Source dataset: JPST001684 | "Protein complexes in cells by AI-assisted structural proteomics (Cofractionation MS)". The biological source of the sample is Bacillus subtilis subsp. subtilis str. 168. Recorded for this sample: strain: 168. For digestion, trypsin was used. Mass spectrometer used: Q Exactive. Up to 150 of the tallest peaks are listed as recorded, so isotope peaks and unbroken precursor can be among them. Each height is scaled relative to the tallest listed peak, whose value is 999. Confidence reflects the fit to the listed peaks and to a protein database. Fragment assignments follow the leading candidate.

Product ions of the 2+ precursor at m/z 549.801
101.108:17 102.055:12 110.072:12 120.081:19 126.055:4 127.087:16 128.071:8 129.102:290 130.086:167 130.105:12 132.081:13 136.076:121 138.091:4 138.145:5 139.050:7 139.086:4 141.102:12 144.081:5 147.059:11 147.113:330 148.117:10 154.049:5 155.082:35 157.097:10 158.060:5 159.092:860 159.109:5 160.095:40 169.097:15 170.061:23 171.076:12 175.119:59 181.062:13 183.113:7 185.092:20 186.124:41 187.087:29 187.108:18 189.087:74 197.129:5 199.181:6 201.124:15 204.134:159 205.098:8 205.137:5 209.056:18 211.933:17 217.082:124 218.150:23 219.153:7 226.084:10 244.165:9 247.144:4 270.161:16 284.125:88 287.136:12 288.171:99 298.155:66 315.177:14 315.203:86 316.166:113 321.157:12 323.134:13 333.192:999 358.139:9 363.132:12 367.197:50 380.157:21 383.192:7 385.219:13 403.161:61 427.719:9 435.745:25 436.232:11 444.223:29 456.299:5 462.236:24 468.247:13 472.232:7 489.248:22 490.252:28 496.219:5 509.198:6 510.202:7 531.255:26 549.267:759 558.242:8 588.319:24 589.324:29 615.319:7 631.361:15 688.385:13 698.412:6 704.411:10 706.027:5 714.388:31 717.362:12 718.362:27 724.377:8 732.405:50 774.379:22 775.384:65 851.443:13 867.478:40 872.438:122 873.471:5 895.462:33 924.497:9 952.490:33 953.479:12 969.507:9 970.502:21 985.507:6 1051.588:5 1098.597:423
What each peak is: imm(K) = 101.108; imm(F) = 120.081; y1-H2O+ = 129.102; y1-NH3+ = 130.086; y1-H2O+ 13C = 130.105; imm(Y) = 136.076; y1+ = 147.113; y1+ 13C = 148.117; y2-H2O+ = 186.124; y2-NH3+ = 187.108; a2+ = 201.124; y2+ = 204.134; y2+ 13C = 205.137; y3+ = 367.197; b3+ = 385.219; y7++ = 435.745; y4+ = 468.247; y5+ = 615.319; b5+ = 631.361; a6+ = 704.411; y6+ = 714.388; b6+ = 732.405; a7+ = 867.478; b7+ = 895.462; a8+ = 924.497; b8+ = 952.490; y8+ = 985.507; parent+ = 1098.597
Sequence: IDRVFTYGK
Chance of being right: 99%
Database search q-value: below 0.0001 | Organism: Bacillus subtilis | Observed mass: 1097.587 Da | Order not shown by the fragments: none